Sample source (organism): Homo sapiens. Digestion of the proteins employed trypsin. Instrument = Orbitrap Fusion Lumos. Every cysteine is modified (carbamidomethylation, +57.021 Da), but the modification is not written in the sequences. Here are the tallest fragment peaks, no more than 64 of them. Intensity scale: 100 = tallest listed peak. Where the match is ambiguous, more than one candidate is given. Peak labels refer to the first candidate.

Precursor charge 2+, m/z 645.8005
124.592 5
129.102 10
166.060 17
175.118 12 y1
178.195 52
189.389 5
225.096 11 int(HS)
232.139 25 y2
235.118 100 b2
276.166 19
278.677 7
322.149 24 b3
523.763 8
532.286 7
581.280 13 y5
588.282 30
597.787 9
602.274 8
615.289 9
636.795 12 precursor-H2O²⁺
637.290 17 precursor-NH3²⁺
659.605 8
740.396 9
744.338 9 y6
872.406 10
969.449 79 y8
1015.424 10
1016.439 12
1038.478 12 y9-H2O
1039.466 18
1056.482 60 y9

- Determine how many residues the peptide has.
  Length: 11 residues.

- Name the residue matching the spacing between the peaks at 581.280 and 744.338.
  The distance between the peaks is 163.058, which fits the residue mass of tyrosine (Y), 163.063.

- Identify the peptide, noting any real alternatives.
  PHSPQYPHDGR - 99%

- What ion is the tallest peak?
  m/z: 235.118 | Ion: b2 | Description: the first 2 residues (PH), charge 1+

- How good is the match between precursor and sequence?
  The deviation from the calculated m/z of 645.8023 is -2.9 ppm.

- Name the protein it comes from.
  5,6-dihydroxyindole-2-carboxylic acid oxidase (TYRP1, P17643), residues 74 to 84.

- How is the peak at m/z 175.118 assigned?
  m/z 175.118 is y1: the last residue (R), charge 1+.